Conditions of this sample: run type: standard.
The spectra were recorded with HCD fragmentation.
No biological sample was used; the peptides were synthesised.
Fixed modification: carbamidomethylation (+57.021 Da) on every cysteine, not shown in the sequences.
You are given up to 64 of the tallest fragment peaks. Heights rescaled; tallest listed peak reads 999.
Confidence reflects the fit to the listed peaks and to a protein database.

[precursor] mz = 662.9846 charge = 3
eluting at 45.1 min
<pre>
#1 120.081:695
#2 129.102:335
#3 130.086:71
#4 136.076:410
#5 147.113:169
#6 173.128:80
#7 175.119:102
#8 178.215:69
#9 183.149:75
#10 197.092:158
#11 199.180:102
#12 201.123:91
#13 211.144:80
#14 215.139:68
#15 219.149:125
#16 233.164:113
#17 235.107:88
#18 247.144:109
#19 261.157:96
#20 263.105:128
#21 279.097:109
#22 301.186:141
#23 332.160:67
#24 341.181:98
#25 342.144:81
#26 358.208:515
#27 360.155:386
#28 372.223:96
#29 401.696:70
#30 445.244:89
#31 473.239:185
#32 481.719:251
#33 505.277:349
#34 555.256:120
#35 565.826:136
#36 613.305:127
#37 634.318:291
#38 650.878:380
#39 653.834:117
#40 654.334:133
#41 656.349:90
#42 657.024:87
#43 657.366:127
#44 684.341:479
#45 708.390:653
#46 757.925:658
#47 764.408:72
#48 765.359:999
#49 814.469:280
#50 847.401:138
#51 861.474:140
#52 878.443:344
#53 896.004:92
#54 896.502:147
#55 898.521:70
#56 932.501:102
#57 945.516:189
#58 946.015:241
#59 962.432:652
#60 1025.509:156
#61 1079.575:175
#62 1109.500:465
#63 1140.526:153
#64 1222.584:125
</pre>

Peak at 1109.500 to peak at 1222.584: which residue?
The gap amounts to 113.084; the matching residue is leucine or isoleucine (L/I) at residue mass 113.084.

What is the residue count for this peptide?
Residue count: 17.

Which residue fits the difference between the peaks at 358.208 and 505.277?
Delta = 147.069; match: phenylalanine (F) (residue mass 147.068).

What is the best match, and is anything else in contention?
AAREANAYDFIMEFPNK [high]

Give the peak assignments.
{"immonium F": 120.081, "y1-H2O": 129.102, "y1-NH3": 130.086, "immonium Y": 136.076, "y1": 147.113, "int. AY": 235.107, "y2": 261.157, "int. DF": 263.105, "int. YD": 279.097, "y3-NH3": 341.181, "y3": 358.208, "b9++": 481.719, "y4": 505.277, "b10++": 555.256, "b6": 613.305, "y5": 634.318, "a7": 656.349, "b7": 684.341, "y6": 765.359, "b8": 847.401, "y7": 878.443, "b9": 962.432, "y8": 1025.509, "b10": 1109.500, "b11": 1222.584}

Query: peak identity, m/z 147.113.
The ion at m/z 147.113 is y1, corresponding to the last residue (K), charge 1+.

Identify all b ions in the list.
b6, b7, b8, b9, b10 and b11.